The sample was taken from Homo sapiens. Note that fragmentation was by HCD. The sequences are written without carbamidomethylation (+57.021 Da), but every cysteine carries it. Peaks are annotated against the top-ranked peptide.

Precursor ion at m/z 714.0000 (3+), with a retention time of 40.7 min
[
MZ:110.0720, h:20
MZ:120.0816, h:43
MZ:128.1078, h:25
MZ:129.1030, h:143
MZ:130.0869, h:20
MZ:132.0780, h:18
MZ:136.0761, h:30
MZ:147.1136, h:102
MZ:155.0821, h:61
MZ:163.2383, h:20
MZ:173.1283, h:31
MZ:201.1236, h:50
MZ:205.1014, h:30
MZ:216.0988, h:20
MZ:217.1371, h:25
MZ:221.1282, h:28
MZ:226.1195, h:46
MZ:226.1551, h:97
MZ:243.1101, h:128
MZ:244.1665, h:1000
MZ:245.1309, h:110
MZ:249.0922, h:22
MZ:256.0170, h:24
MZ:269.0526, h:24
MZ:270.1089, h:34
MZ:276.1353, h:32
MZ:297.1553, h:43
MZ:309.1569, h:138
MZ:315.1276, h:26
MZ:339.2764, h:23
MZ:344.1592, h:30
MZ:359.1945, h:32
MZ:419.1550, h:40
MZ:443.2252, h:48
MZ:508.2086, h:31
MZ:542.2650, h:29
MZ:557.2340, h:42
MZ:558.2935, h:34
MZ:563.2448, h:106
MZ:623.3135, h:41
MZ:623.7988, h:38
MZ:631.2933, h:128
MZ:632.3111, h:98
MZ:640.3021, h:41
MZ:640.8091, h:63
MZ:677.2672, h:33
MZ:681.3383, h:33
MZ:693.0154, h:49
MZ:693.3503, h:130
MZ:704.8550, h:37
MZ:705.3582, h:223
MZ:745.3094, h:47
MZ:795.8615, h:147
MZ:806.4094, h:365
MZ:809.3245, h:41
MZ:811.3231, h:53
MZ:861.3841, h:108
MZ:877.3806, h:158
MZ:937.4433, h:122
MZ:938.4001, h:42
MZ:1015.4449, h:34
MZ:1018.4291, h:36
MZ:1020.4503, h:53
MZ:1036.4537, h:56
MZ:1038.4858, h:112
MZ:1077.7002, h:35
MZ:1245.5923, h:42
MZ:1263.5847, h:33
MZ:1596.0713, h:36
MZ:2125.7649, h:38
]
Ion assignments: 244.17 -> y2, 806.41 -> y7, 705.36 -> y6, 877.38 -> b8, 129.10 -> y1-H2O, 243.11 -> int NQ, 937.44 -> y8, 1038.49 -> y9, 147.11 -> y1, 632.31 -> y12++, 226.16 -> y2-H2O, 155.08 -> int PG, 201.12 -> b2, 443.23 -> b4, 745.31 -> b7-NH3, 226.12 -> int PGA, 120.08 -> imm(F), 297.16 -> b3-H2O, 1245.59 -> y12-H2O, 623.80 -> y12-NH3++, 270.11 -> int DPG, 558.29 -> y5, 1263.58 -> y12, 276.14 -> int FQ, 359.19 -> y3, 173.13 -> a2, 344.16 -> int TNQ, 249.09 -> int M[+15.9949]T, 130.09 -> y1-NH3, 216.10 -> int TN
Match: VTNQM[+15.9949]TADPGATMTFQADPK
Est. probability: 99%
Other contenders: none found
Modifications: oxidation on M5
Molecular formula: C89H142N24O33S2
Mass error: +7.9 ppm
Explained intensity: 62%
Bonds covered: 11 of 19
Source protein: Meiotic recombination protein DMC1/LIM15 homolog (DMC1, Q14565)
Position in protein: 266-285
Organism: Homo sapiens
Neutral mass: 2138.978 Da
Residues whose order the peaks leave open: V1-T2, N3-Q4, M5-D8, P9-A11, Q16-A17